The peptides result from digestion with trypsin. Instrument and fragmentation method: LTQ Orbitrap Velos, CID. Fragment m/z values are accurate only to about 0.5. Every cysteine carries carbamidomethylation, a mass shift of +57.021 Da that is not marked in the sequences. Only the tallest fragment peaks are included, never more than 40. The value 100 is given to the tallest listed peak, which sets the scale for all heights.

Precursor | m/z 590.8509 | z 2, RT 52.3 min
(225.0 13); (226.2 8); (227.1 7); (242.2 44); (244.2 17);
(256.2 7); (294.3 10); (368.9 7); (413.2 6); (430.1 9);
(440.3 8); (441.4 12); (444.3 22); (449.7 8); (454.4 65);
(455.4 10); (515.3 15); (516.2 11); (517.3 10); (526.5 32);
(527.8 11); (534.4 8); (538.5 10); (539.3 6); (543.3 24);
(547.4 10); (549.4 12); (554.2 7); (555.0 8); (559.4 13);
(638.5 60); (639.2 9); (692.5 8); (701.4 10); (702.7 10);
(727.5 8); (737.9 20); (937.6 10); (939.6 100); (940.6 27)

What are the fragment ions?
m/z 244.2: y2 +PK
m/z 454.4: y4 +PI
m/z 638.5: y6 +AI
m/z 939.6: y9 +SDV
m/z 534.4: y10^2+ +Q
m/z 242.2: b2 +LQ
m/z 444.3: b4 +SD
m/z 543.3: b5 +V
m/z 727.5: b7 +AI
m/z 937.6: b9 +PI
m/z 515.3: a5
m/z 455.4: y4 isotope
m/z 940.6: y9 isotope

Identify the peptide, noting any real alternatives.
LQSDVAIPIPK
Reliability: 99%
Next best: n/a

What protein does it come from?
Quinone oxidoreductase (CRYZ, Q0MVN8), residues 24 to 34.